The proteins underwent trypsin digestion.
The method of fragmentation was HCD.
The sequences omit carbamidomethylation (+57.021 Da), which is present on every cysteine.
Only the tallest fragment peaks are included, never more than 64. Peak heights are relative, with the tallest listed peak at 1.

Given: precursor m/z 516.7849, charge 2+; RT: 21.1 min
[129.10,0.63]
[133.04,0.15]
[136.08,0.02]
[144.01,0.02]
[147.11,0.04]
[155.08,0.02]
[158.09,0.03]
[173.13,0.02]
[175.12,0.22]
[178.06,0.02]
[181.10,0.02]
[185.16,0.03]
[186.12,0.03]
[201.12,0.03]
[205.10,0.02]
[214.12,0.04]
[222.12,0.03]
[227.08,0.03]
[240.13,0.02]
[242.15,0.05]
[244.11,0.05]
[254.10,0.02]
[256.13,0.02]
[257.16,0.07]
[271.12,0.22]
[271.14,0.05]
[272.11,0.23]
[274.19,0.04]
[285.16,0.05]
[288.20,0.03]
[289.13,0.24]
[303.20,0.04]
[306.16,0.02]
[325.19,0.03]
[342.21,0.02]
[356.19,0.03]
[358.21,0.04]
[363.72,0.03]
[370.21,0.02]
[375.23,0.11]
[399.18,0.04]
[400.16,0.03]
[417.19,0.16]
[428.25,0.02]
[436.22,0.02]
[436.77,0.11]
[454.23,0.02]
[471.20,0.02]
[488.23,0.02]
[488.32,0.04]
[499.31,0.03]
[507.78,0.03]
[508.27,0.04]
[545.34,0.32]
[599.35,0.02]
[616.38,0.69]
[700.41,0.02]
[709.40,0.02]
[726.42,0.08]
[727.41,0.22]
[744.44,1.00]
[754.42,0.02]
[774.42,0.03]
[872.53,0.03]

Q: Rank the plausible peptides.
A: {"CKQAGITVR": "99%"}

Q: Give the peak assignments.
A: 133.04 = a1, 158.09 = y1-NH3, 173.13 = int(TV-CO), 175.12 = y1, 201.12 = int(TV), 242.15 = int(AGI), 257.16 = y2-NH3, 271.12 = b2-H2O, 272.11 = b2-NH3, 274.19 = y2, 289.13 = b2, 358.21 = y3-NH3, 363.72 = y7-H2O++, 370.21 = int(QAGI), 375.23 = y3, 399.18 = b3-H2O, 400.16 = b3-NH3, 417.19 = b3, 428.25 = y8-NH3++, 436.77 = y8++, 471.20 = b4-NH3, 488.23 = b4, 488.32 = y4, 507.78 = precursor-H2O++, 508.27 = precursor-NH3++, 545.34 = y5, 599.35 = y6-NH3, 616.38 = y6, 726.42 = y7-H2O, 727.41 = y7-NH3, 744.44 = y7, 872.53 = y8

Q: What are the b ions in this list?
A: b2, b3 and b4.

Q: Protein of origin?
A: Plasma membrane calcium-transporting ATPase 4 (ATP2B4, P23634), residues 685 to 693.